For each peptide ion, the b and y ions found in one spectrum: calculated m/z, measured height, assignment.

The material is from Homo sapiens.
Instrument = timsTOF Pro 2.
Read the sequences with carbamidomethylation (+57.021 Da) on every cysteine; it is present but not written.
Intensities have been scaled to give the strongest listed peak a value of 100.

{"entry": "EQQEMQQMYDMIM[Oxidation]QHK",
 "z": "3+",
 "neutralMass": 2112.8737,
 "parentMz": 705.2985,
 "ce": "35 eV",
 "peakList": [[284.172, 43, "y2"], [336.679, 95, "y5++"], [515.210, 54, "b4"], [559.266, 69, "y4"], [646.250, 82, "b5"], [670.793, 82, "y10++"], [672.350, 40, "y5"], [734.823, 69, "y11++"], [774.309, 31, "b6"], [800.343, 100, "y12++"], [803.390, 33, "y6"], [864.864, 69, "y13++"], [902.367, 31, "b7"], [918.417, 24, "y7"], [928.894, 57, "y14++"], [984.391, 37, "b15++"], [1081.480, 23, "y8"], [1196.471, 21, "b9"], [1212.521, 19, "y9"], [1340.580, 29, "y10"]]}

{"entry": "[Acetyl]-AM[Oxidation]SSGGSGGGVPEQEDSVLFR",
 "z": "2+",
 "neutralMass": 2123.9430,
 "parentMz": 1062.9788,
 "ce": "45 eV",
 "peakList": [[261.090, 99, "b2"], [322.187, 57, "y2"], [435.154, 57, "b4"], [435.271, 48, "y3"], [492.176, 71, "b5"], [534.340, 80, "y4"], [549.197, 61, "b6"], [636.229, 54, "b7"], [693.251, 36, "b8"], [736.399, 44, "y6"], [750.272, 64, "b9"], [807.294, 45, "b10"], [906.362, 57, "b11"], [993.500, 100, "y8"], [1219.595, 40, "y10"], [1375.685, 74, "y12"], [1489.728, 27, "y14"], [1633.782, 51, "y16"]]}

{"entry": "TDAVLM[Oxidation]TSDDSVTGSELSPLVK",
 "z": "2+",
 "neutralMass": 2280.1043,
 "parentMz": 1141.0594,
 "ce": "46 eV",
 "peakList": [[387.187, 77, "b4"], [456.318, 100, "y4"], [500.271, 89, "b5"], [543.350, 66, "y5"], [647.307, 58, "b6"], [656.434, 68, "y6"], [748.355, 45, "b7"], [835.387, 70, "b8"], [1030.578, 45, "y10"], [1065.440, 73, "b10"], [1251.541, 38, "b12"], [1352.589, 22, "b13"]]}

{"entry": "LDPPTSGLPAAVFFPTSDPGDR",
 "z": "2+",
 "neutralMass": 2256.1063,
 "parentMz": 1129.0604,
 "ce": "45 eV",
 "peakList": [[444.220, 57, "y4"], [781.409, 100, "b8"], [949.499, 43, "b10"], [1119.604, 65, "b12"], [1138.516, 31, "y10"], [1237.585, 35, "y11"], [1413.741, 35, "b14"]]}

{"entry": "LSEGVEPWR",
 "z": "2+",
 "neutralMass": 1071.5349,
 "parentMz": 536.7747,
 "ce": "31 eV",
 "peakList": [[458.251, 100, "y3"], [587.294, 74, "y4"], [686.362, 62, "y5"], [743.383, 57, "y6"], [872.426, 52, "y7"], [959.458, 30, "y8"]]}

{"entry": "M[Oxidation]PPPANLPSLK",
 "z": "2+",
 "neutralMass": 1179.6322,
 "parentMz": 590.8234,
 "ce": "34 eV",
 "peakList": [[245.095, 100, "b2"], [444.282, 86, "y4"], [737.365, 78, "b7"], [839.499, 71, "y8"], [921.450, 34, "b9"], [936.551, 94, "y9"], [1033.604, 45, "y10"]]}

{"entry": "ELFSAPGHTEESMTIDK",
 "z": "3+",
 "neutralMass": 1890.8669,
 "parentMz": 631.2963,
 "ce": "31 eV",
 "peakList": [[243.134, 65, "b2"], [390.202, 48, "b3"], [476.271, 62, "y4"], [595.772, 81, "y10++"], [624.282, 56, "y11++"], [672.809, 100, "y12++"], [694.344, 32, "y6"], [708.327, 86, "y13++"], [708.809, 26, "b13++"], [751.843, 60, "y14++"], [815.875, 68, "b15++"], [825.377, 86, "y15++"], [881.919, 55, "y16++"], [1053.477, 52, "y9"], [1190.536, 25, "y10"]]}

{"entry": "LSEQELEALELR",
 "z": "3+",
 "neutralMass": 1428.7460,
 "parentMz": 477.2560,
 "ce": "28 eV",
 "peakList": [[288.203, 30, "y2"], [417.246, 19, "y3"], [458.225, 33, "b4"], [530.330, 30, "y4"], [587.267, 43, "b5"], [601.367, 100, "y5"], [700.351, 6, "b6"], [730.409, 26, "y6"], [829.394, 21, "b7"], [843.493, 15, "y7"], [900.431, 20, "b8"]]}

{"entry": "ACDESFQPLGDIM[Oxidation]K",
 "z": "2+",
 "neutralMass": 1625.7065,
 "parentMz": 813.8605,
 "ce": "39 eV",
 "peakList": [[232.075, 41, "b2"], [294.148, 31, "y2"], [347.102, 58, "b3"], [407.232, 67, "y3"], [476.145, 38, "b4"], [522.259, 34, "y4"], [563.177, 40, "b5"], [579.281, 88, "y5"], [692.365, 33, "y6"], [710.245, 46, "b6"], [789.417, 100, "y7"], [838.304, 44, "b7"], [917.476, 29, "y8"], [935.356, 19, "b8"], [1048.440, 42, "b9"], [1064.545, 36, "y9"], [1105.462, 10, "b10"], [1151.577, 13, "y10"], [1280.619, 15, "y11"], [1395.646, 27, "y12"]]}

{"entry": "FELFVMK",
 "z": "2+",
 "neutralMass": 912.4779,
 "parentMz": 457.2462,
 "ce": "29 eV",
 "peakList": [[278.153, 12, "y2"], [377.222, 87, "y3"], [390.202, 61, "b3"], [524.290, 85, "y4"], [537.271, 100, "b4"], [636.339, 55, "b5"], [637.374, 77, "y5"], [766.417, 82, "y6"]]}

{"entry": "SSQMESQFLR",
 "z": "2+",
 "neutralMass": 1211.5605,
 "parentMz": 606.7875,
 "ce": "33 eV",
 "peakList": [[288.203, 42, "y2"], [303.130, 31, "b3"], [434.170, 35, "b4"], [435.271, 28, "y3"], [563.213, 16, "b5"], [563.330, 12, "y4"], [650.245, 23, "b6"], [650.362, 77, "y5"], [779.405, 100, "y6"], [910.445, 38, "y7"], [925.372, 29, "b8"], [1038.504, 17, "y8"]]}